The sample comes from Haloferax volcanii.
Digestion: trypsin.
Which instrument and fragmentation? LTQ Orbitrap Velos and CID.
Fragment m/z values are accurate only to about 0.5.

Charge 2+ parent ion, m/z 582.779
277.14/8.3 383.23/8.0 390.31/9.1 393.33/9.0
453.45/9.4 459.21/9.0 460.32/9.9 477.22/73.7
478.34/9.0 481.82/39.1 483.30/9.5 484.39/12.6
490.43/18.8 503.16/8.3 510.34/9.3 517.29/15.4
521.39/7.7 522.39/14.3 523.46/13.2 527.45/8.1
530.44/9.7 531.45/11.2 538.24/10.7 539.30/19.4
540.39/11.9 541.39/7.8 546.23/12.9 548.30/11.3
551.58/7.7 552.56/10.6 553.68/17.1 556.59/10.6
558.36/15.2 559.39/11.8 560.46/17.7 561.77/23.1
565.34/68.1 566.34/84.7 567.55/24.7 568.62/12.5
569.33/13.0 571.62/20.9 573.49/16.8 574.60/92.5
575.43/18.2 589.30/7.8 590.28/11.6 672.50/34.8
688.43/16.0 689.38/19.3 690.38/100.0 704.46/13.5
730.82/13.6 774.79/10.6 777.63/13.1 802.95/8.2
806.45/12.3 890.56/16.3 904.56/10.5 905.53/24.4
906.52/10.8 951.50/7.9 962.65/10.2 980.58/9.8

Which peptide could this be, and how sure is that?
1. [+42.0106]-MSESPLRM[+15.9949]R (0.90)
2. [+42.0106]-M[+15.9949]SESPLRMR (0.05)
Positional isomers that this scan does not fully resolve.

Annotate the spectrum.
y5 688.43
y7 904.56
b3 390.31
b4 477.22
y3-H2O 460.32
b4-H2O 459.21

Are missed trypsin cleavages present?
Yes: after R7 (1 in all).

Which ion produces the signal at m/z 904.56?
m/z 904.56 represents y7, namely the last 7 residues (ESPLRMR), charge 1+.